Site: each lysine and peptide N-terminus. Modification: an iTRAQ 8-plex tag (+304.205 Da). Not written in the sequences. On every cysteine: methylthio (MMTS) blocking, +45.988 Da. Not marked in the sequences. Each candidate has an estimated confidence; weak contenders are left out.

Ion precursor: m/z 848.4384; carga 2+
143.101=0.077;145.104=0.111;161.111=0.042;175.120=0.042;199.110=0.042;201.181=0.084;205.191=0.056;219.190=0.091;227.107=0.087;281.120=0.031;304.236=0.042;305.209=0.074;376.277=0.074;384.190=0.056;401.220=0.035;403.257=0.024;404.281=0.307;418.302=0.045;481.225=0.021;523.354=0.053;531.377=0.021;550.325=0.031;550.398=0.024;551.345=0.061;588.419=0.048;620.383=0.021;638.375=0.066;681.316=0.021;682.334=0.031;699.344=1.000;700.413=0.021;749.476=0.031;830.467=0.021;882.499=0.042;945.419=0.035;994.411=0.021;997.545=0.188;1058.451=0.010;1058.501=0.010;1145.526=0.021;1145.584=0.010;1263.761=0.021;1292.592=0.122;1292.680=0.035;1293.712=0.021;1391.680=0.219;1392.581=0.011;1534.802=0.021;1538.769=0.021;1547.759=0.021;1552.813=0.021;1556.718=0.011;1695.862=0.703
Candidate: VFSLMDPNSPER
Est. probability: 99%
PTMs: only the fixed ones
Intensity explained: 63%
Backbone bonds with an ion: 8 of 11
Source protein: Golgi to ER traffic protein 4 homolog (GET4, Q7L5D6)
Assignments:
699.344 y6+
1695.862 precursor+
404.281 b1+
997.545 b6+
1292.592 y11+
638.375 b3+
551.345 b2+
384.190 y3-NH3+
523.354 a2+
882.499 b5+
175.120 y1+
401.220 y3+
945.419 y8+
620.383 b3-H2O+
1145.526 y10+
1058.501 y9+

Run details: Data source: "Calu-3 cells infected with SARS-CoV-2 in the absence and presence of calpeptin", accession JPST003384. The origin of the sample is Homo sapiens. Sample conditions: strain: Calu-3; material: cells. For digestion, trypsin was used. Mass spectrometer: TripleTOF 5600.